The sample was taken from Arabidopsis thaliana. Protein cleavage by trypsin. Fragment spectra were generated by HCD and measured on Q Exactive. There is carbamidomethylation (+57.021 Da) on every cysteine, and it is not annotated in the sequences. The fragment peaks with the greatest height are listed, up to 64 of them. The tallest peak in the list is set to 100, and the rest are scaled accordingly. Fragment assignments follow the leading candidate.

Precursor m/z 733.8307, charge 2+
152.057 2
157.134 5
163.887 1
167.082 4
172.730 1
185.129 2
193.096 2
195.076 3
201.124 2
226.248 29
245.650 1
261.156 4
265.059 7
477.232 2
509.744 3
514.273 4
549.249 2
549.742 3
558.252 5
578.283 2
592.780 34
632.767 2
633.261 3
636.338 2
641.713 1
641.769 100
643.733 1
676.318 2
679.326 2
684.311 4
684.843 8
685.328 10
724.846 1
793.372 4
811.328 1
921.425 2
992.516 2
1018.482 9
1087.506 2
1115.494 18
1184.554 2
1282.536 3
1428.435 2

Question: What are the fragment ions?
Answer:
| m/z | ion |
|---|---|
| 261.16 | y3 |
| 477.23 | y5 |
| 578.28 | y6 |
| 679.33 | y7 |
| 793.37 | y8 |
| 921.43 | y9 |
| 1018.48 | y10 |
| 509.74 | y10 2+ |
| 1282.54 | y12 |
| 641.77 | y12 2+ |
| 185.13 | b2 |
| 1087.51 | y11-H3PO4 |
| 1184.55 | y12-H3PO4 |
| 592.78 | y12-H3PO4 2+ |
| 632.77 | y12-H2O 2+ |
| 633.26 | y12-NH3 2+ |
| 157.13 | a2 |
| 684.84 | precursor-H3PO4 2+ |
| 265.06 | int. PS[+79.9663] |

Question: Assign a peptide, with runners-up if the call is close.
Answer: ALPS[+79.9663]PQNTTSEGGK
Est. probability: 0.99

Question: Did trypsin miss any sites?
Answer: Missed sites: 0.

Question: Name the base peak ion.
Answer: The peak at m/z 641.769 belongs to y12 2+, i.e. the last 12 residues (PSPQNTTSEGGK), charge 2+.

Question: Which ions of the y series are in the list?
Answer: y3, y5, y6, y7, y8, y9, y10 and y12.

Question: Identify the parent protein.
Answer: Zinc finger BED domain-containing protein DAYSLEEPER (HAT, Q9M2N5), residues 557 to 570; it is shared, with other genes numbering 2.